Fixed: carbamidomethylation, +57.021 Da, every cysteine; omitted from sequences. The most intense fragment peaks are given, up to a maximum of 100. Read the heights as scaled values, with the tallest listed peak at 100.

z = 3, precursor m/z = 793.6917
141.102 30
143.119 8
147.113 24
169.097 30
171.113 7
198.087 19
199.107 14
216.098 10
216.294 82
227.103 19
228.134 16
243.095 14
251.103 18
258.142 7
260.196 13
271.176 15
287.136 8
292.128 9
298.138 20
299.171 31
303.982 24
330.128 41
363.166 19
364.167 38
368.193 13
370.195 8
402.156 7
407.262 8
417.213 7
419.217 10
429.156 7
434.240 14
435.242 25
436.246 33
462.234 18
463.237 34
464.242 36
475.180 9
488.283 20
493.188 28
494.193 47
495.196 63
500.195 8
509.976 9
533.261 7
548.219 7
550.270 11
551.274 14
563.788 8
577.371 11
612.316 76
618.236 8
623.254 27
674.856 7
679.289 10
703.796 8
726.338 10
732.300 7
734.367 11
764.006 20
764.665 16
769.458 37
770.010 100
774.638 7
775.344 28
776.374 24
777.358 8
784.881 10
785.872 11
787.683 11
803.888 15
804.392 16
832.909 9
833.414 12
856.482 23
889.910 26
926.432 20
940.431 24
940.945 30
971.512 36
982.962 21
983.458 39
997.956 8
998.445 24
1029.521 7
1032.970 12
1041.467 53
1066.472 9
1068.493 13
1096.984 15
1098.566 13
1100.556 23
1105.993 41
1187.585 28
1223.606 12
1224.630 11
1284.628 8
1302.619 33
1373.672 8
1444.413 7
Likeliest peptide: APESDTGDEEQDQERDAVFLK, probability 99%
Molecular formula: C98H151N27O42; Theoretical neutral mass: 2378.0510 Da; Error: +1.0 ppm; Share of listed intensity explained: 24%; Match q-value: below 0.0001
Fragment ions: a2 (141.10), y1 (147.11), b2 (169.10), y2 (260.20), b3 (298.14), y3 (407.26), b5 (500.20), y5 (577.37), y11^2 (674.86), y20^3 (770.01), parent-H2O^3 (787.68), y13^2 (803.89), y13^2 iso1 (804.39), y15^2 (889.91), y16^2 (940.43), y17^2 (997.96), y18-NH3^2 (1032.97), y18^2 (1041.47), y19-H2O^2 (1096.98), y19^2 (1105.99)

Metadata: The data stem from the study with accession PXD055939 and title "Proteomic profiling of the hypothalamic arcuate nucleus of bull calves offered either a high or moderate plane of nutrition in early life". The sample under study is from Bos taurus. Conditions of this sample: material: hypothalamic arcuate nucleus. For digestion, trypsin was used. Measured on Q Exactive HF (HCD).